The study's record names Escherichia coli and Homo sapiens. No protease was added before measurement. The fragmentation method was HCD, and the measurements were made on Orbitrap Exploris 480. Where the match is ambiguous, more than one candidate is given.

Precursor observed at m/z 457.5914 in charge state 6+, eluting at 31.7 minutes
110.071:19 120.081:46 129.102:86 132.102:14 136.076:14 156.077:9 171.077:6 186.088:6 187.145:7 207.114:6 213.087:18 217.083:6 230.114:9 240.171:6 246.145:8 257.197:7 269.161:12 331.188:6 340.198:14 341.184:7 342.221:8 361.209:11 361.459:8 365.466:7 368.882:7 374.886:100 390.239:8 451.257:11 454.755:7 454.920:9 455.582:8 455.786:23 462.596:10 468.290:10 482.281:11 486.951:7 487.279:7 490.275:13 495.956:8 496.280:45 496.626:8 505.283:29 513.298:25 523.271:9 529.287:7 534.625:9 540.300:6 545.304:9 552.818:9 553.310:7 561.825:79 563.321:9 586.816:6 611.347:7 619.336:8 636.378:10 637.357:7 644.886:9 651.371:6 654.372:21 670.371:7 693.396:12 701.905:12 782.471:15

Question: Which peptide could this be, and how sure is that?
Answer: KKLEKEGKIFSNTDPDKKWKAHL, probability 99%

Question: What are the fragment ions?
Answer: 110.07 imm. H, 120.08 imm. F, 129.10 b2^2, 132.10 y1, 213.09 internal DP, 217.08 internal TD, 240.17 b2-NH3, 257.20 b2, 269.16 y2, 340.20 y3, 341.18 internal PDK, 374.89 y9^3, 454.76 precursor-NH3^6, 454.92 precursor-NH3^6 iso1, 455.79 y7^2, 468.29 y4, 513.30 y8^2, 540.30 b14^3, 552.82 y9-H2O^2, 553.31 y9-NH3^2, 561.83 y9^2, 619.34 y10^2, 636.38 b11-NH3^2, 644.89 b11^2, 654.37 y5, 693.40 b12-NH3^2, 701.91 b12^2, 782.47 y6

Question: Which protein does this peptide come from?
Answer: Endoribonuclease LACTB2 (LACTB2, Q53H82, Homo sapiens), residues 266 to 288.

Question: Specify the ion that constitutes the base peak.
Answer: The ion observed at m/z 374.886 is y9^3. It represents the last 9 residues (PDKKWKAHL), charge 3+.

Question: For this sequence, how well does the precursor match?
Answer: Computed m/z 457.5918, giving -0.9 ppm error.